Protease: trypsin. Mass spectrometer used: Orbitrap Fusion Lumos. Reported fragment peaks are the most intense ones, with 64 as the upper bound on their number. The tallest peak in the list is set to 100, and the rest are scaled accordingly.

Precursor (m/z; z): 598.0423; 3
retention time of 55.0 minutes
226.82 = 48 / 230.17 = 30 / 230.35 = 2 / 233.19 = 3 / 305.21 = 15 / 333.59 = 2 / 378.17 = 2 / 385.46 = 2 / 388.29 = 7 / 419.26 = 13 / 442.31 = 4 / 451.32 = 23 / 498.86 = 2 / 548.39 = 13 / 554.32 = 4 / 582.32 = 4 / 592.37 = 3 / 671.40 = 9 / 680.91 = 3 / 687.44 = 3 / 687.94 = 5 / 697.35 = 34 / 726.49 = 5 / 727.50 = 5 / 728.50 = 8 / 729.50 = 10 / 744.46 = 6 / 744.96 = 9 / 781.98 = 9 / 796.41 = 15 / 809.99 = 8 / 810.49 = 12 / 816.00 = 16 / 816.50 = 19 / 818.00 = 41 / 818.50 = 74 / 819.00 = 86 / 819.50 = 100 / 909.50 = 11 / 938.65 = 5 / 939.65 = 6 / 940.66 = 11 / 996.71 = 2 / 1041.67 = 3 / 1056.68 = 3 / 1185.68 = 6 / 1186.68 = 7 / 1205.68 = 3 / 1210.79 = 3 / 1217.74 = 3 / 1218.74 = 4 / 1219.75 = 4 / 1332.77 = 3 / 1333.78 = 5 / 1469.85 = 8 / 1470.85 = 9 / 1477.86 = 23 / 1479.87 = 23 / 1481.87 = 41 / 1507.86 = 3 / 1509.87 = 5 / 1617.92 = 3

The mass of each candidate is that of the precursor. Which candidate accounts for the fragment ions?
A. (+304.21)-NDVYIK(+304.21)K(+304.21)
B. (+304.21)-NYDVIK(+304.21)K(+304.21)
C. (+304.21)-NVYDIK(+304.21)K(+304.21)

Select B ((+304.21)-NYDVIK(+304.21)K(+304.21)). Tally of matched b and y ions: 9 for A, 13 for B and 9 for C.

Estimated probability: 0.99
Explained peaks: cleaved tag (305.21), b1+ (419.26), y2++ (442.31), y1+ (451.32), y3++ (498.86), y4++ (548.39), a2+ (554.32), b2+ (582.32), precursor-NH3+++ (592.37), b6++ (671.40), y6++ (687.44), y6++ isotope (687.94), b3+ (697.35), b4+ (796.41), b5+ (909.50), y3+ (996.71), y5+ (1210.79)